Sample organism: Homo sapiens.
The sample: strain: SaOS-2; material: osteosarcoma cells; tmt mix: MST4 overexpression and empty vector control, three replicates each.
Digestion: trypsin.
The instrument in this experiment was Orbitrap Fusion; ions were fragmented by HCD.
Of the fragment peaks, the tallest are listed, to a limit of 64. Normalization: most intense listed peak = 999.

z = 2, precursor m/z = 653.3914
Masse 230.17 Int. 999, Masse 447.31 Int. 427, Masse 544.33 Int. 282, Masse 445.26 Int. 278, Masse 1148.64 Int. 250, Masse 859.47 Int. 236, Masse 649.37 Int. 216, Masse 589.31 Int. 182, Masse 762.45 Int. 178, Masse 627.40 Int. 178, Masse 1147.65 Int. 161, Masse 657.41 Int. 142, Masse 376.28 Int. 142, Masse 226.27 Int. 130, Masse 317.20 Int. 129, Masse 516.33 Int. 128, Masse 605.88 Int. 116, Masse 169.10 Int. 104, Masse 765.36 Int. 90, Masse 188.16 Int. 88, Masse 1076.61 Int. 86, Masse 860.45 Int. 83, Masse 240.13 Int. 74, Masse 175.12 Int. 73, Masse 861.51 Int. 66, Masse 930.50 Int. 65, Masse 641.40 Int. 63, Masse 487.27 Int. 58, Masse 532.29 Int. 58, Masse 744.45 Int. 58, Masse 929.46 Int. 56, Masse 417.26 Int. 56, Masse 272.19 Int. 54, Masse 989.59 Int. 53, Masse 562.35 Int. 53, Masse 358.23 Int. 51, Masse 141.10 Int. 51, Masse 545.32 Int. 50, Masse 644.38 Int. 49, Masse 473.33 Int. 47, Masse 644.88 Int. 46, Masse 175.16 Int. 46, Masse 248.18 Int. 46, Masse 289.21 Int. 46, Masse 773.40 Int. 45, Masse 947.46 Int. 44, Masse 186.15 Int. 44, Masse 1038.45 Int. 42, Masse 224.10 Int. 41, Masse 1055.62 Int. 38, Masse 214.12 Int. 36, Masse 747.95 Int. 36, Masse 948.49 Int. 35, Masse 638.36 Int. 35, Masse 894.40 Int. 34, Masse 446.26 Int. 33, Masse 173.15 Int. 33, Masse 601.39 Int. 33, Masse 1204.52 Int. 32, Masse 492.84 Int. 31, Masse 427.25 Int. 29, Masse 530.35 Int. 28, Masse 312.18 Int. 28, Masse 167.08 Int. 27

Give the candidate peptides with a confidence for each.
[TMT6plex]-SQVISN[Deamidated]AK[TMT6plex] (0.99)

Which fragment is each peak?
[(376.28, "y1"), (447.31, "y2"), (562.35, "y3"), (649.37, "y4"), (762.45, "y5"), (861.51, "y6"), (989.59, "y7"), (317.20, "b1"), (445.26, "b2"), (544.33, "b3"), (657.41, "b4"), (744.45, "b5"), (859.47, "b6"), (930.50, "b7"), (427.25, "b2-H2O"), (289.21, "a1"), (417.26, "a2"), (516.33, "a3"), (644.38, "precursor-H2O^2"), (644.88, "precursor-NH3^2"), (230.17, "tag ion")]

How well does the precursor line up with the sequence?
The error is -1.8 ppm, given a calculated m/z of 653.3926.